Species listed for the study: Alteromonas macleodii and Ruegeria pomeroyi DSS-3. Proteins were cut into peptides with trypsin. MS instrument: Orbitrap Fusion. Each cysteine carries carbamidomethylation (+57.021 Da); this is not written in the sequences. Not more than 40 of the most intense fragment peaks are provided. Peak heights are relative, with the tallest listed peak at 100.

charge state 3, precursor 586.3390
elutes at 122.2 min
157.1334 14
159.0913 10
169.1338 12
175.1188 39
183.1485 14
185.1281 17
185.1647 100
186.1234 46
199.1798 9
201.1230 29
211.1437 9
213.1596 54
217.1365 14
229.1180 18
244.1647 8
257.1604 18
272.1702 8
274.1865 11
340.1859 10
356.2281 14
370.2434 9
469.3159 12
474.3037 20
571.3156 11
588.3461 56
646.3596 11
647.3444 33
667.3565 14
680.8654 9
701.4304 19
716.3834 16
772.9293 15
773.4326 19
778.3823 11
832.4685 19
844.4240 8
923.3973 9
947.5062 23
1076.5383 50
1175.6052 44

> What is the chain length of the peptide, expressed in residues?
Number of residues: 16.

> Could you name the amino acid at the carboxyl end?
Arginine, R.

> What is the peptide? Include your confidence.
{"VLLAGKVEDMINTVVR": "99%"}

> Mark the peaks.
y1 at 175.1188, y2 at 274.1865, y4 at 474.3037, y5 at 588.3461, y6 at 701.4304, y7 at 832.4685, y9 at 1076.5383, y10 at 1175.6052, y12²⁺ at 680.8654, y13²⁺ at 716.3834, y14²⁺ at 772.9293, b2 at 213.1596, y2-NH3 at 257.1604, y3-NH3 at 356.2281, y5-NH3 at 571.3156, a2 at 185.1647, internal LA-CO at 157.1334, internal LA at 185.1281, internal GK at 186.1234, internal TV at 201.1230, internal VE at 229.1180, internal LAGK at 370.2434, y14²⁺ M+1 at 773.4326